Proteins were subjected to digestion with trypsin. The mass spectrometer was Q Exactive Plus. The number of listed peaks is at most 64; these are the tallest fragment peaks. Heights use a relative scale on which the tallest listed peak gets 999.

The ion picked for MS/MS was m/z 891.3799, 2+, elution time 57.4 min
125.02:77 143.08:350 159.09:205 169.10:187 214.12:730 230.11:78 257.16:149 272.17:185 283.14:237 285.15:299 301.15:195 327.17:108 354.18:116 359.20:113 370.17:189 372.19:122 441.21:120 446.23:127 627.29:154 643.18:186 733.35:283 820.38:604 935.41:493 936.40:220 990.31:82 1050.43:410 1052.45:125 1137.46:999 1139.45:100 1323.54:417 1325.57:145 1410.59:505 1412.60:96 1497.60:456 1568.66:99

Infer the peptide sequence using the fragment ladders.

The 2+ precursor at m/z 891.3799 corresponds to a neutral mass of 1780.745 Da.

With water plus a proton (19.018) as the starting point, the y ladder from the C-terminus reads:
y2 272.17: +253.15 = a gap, perhaps P + R
y3 359.20: +87.03 = S
y4 446.23: +87.03 = S
y 733.35: +287.12 = a gap, perhaps T + W
y 820.38: +87.03 = S
y 935.41: +115.03 = a mass that would fit D
y 1050.43: +115.02 = D
y 1137.46: +87.03 = S
y 1323.54: +186.08 = W
y 1410.59: +87.05 = S
y 1568.66: +158.07 = a gap, perhaps A + S, or G + T
Step from the last y ion to MH+: 213.09 = a gap, perhaps N + V

The b ladder begins at 1.007 (a proton) and is read from the N-terminus:
b2 143.08: +142.07 = a mass that would fit A + A
b3 214.12: +71.04 = A
b4 285.15: +71.03 = A
b5 372.19: +87.04 = S

The steps fix [gap 142.07]AASSWSD[gap 115.03]S[gap 287.12]SS[gap 253.15], where a mass stands for residues that they leave open.

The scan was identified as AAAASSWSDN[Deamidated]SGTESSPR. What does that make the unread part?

AA weighs 142.074, for the gap of 142.07.
N[Deamidated] weighs 115.027, for the gap of 115.03.
GTE weighs 287.112, for the gap of 287.12.
PR weighs 253.154, for the gap of 253.15.
Total: 1780.750 Da calculated, 1780.745 Da from the precursor.

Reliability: 0.99
Fragment matches:
| m/z | ion |
|---|---|
| 272.17 | y2 |
| 359.20 | y3 |
| 446.23 | y4 |
| 733.35 | y7 |
| 820.38 | y8 |
| 935.41 | y9 |
| 1050.43 | y10 |
| 1137.46 | y11 |
| 1323.54 | y12 |
| 1410.59 | y13 |
| 1497.60 | y14 |
| 1568.66 | y15 |
| 143.08 | b2 |
| 214.12 | b3 |
| 285.15 | b4 |
| 372.19 | b5 |
| 354.18 | b5-H2O |
| 441.21 | b6-H2O |
| 627.29 | b7-H2O |
| 257.16 | a4 |
| 230.11 | int AAS |
| 301.15 | int AAAS |
| 159.09 | immonium W |